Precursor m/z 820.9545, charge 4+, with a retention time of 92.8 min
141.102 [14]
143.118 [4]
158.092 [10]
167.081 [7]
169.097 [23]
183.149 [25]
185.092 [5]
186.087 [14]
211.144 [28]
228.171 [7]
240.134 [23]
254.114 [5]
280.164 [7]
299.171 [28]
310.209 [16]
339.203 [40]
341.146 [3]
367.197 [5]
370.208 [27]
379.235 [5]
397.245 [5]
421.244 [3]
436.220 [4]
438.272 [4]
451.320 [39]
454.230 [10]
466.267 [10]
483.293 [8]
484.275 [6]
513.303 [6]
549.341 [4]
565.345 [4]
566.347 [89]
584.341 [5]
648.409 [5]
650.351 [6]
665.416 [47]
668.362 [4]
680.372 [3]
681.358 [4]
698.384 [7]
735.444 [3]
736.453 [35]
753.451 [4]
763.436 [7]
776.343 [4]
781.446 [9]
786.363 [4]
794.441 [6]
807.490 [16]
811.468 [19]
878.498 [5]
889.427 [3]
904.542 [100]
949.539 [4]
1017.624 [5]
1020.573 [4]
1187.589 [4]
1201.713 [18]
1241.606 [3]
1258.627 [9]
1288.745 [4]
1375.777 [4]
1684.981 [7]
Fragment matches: 141.102 [internal AP-CO], 158.092 [a2], 167.081 [internal SP-H2O], 169.097 [internal AP], 183.149 [internal PL-CO], 185.092 [internal SP], 186.087 [b2], 211.144 [internal PL], 240.134 [internal PAA], 299.171 [b3], 339.203 [internal PLQ], 370.208 [b4], 397.245 [internal PLVS], 438.272 [internal QPLV], 451.320 [y1], 454.230 [internal PAAVD], 466.267 [b5-NH3], 483.293 [b5], 484.275 [internal PLVSS], 549.341 [internal PLQPL], 566.347 [y2], 584.341 [b6], 648.409 [internal PLQPLV], 665.416 [y3], 680.372 [b7-H2O], 681.358 [b7-NH3], 698.384 [b7], 736.453 [y4], 794.441 [b8-NH3], 807.490 [y5], 811.468 [b8], 904.542 [y6], 1017.624 [y7], 1187.589 [b12], 1201.713 [y9], 1241.606 [b13-NH3], 1258.627 [b13], 1288.745 [y10], 1375.777 [y11], 1684.981 [y14]
Candidates, best first: {"NAIAITNISSSDAPLQPLVSSPSLPAAVDK(+304.21)": "firm"}
Modifications: a TMTpro tag on K30
Formula: C138[13C]7H243N35[15N]2O48
Matched intensity: 85%
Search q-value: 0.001
From protein: Small ArfGAP 1 (Smap1, A0ABK0L9X6)
Residues: 234-263
Species: Rattus norvegicus
Precursor neutral mass: 3279.789 Da

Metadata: Sample from Rattus norvegicus. The sample: material: hippocampus; time: aged (70 weeks old at start); tmt mix: ethanol gavage and water gavage rats; fraction: 1. Proteolysis: trypsin. Measured on Q Exactive HF.